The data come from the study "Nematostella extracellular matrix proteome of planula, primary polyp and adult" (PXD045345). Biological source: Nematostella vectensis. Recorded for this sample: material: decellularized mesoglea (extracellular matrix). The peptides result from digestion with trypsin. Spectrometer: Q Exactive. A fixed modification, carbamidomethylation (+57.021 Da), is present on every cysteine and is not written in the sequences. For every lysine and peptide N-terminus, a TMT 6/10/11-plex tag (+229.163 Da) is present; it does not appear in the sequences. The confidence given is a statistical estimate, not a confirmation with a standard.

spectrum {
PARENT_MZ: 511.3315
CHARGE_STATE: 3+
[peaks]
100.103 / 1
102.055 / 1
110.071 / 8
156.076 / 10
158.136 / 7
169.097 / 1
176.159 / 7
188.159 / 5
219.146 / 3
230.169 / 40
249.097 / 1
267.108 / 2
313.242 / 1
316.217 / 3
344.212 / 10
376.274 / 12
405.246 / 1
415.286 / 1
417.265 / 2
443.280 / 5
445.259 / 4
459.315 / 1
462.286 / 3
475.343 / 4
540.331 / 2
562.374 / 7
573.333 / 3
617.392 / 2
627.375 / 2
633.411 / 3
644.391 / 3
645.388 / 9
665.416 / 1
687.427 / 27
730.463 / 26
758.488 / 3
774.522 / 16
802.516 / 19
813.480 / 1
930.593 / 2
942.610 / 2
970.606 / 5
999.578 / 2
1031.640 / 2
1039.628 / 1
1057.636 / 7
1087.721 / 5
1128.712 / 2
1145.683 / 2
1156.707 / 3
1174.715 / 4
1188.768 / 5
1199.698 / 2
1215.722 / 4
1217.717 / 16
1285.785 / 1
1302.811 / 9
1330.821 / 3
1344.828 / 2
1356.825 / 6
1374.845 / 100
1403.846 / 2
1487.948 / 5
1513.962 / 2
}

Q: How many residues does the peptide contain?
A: Residues: 8.

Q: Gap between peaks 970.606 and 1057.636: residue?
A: Gap: 87.030 | Match: serine (S) | Residue mass: 87.032

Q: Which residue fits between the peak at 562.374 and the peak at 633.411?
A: The residue matching the gap of 71.037 is alanine (A), residue mass 71.037.

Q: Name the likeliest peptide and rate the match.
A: NTKPASVK
Probability correct: 99%

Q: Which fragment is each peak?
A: 230.169 intact tag; 316.217 a1; 344.212 b1; 376.274 y1; 417.265 a2; 445.259 b2; 475.343 y2; 562.374 y3; 633.411 y4; 730.463 y5; 774.522 a3; 802.516 b3; 942.610 a5; 970.606 b5; 1039.628 b6-H2O; 1057.636 b6; 1087.721 y6; 1128.712 a7; 1156.707 b7; 1188.768 y7

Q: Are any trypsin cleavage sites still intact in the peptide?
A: No missed sites.

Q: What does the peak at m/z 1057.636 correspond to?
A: The ion b6 accounts for m/z 1057.636: the first 6 residues (NTKPAS), charge 1+.

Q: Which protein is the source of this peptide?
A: Alpha-macroglobulin receptor-binding domain-containing protein (NEMVEDRAFT_v1g11150, A7SSB9), residues 531 to 538.

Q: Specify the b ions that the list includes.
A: b1, b2, b3, b5, b6 and b7.